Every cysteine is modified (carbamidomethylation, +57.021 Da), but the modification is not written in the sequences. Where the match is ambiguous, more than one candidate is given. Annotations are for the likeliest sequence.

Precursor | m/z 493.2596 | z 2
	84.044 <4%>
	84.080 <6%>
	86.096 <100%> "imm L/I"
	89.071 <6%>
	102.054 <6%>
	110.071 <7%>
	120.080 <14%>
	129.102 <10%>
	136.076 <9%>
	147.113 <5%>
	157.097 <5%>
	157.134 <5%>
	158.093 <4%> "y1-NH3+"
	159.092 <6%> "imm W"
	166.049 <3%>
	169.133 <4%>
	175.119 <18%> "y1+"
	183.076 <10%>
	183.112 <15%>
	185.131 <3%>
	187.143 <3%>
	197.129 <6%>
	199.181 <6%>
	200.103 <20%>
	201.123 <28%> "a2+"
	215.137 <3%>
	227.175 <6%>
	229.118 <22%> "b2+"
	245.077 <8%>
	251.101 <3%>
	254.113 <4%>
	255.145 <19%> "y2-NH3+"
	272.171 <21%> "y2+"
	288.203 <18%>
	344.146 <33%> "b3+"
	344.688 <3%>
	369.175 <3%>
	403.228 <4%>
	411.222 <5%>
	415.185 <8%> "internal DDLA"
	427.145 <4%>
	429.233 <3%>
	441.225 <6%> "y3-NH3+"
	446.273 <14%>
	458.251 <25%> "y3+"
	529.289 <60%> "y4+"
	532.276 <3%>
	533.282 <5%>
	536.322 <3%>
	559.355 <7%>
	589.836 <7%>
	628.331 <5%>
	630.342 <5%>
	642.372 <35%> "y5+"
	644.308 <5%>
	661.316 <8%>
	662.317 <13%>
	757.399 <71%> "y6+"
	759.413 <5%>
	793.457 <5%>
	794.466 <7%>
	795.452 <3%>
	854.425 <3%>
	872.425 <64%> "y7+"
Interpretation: LDDLAWPR, 99%
PTMs: none
Intensity explained: 63%
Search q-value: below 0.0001
From protein: Transcription factor/nuclear export subunit 2 (TGME49_270930, S8F4P7)
Residues: 473-480
Observed mass: 984.505 Da

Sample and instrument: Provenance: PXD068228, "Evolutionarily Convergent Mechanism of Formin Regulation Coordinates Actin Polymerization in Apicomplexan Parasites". Species: Toxoplasma gondii ME49. Experimental condition: strain: ME49; extract: in-gel tryptic digest. The proteins had been digested by trypsin. Instrument | Orbitrap Eclipse.